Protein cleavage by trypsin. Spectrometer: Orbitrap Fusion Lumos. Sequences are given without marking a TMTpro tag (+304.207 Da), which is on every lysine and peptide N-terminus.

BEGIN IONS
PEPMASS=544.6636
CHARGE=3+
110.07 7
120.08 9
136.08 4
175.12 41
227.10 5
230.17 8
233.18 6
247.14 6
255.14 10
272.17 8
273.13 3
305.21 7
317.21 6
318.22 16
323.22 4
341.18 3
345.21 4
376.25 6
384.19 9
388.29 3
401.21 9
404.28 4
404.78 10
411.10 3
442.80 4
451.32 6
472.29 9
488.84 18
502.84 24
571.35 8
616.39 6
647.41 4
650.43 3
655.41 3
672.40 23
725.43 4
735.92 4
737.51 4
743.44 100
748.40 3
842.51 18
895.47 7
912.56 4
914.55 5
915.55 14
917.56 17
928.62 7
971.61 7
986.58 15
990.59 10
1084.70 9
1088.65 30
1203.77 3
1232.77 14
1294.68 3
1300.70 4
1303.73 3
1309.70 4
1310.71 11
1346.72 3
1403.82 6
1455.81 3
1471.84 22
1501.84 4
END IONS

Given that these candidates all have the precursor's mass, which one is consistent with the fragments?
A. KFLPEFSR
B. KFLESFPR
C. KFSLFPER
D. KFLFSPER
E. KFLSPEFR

Answer: C (KFSLFPER).

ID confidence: confident
Annotation: 175.12: y1; 384.19: y3-NH3; 1084.70: b4; 120.08: immonium F; 401.21: y3; 971.61: b3; 895.47: y7; 305.21: tag ion; 616.39: b5^2; 442.80: b2^2; 737.51: b1; 748.40: y6